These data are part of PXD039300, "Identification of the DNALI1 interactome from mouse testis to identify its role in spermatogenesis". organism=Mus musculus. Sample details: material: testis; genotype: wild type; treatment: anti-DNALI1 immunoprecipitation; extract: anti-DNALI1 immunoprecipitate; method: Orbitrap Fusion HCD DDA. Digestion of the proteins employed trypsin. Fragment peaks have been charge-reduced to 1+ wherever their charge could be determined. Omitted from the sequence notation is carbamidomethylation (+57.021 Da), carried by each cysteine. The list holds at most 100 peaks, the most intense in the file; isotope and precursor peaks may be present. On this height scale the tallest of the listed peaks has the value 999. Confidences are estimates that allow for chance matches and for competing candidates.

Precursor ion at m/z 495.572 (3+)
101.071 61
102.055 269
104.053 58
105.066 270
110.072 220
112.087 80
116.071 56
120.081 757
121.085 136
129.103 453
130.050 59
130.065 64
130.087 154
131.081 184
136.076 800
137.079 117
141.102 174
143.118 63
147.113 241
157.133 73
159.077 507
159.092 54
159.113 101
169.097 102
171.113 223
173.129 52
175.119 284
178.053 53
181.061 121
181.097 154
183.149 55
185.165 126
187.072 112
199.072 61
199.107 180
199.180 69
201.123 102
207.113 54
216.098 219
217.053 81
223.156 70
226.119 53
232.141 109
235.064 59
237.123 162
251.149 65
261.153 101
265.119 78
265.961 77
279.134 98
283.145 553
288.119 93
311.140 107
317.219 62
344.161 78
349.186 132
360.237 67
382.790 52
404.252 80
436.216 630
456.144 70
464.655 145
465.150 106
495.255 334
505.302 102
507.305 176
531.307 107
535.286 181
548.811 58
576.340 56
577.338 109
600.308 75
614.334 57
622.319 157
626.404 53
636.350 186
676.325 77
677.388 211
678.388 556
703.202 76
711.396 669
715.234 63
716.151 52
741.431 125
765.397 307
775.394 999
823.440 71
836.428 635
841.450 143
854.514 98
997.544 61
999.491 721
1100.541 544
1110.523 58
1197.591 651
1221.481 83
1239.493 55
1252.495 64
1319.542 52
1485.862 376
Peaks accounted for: 175.119 y_1+, 232.141 y_2+, 360.237 y_3+, 507.305 y_4+, 636.350 y_5+, 765.397 y_6+, 836.428 y_7+, 999.491 y_8+, 1100.541 y_9+, 1197.591 y_10+, 159.077 b_2+, 288.119 b_3+, 131.081 a_2+, 102.055 Imm-E, 112.087 Imm-R-NH3, 120.081 Imm-F, 136.076 Imm-Y, 121.085 Imm-F 13C, 137.079 Imm-Y 13C
Candidate peptides:
1. TGEPTYAEEFKGR (near certain, 99%)
Modifications: none
Monoisotopic mass: 1483.6943 Da
Matched intensity: 36%
Source protein: Immunoglobulin heavy variable 9-1 (Ighv9-1, A0A0B4J1P3)
Position in protein: 74-86
Species: Mus musculus
Peptide ends: one end was not made by the enzyme
Order not fixed by the main ion series: T1-G2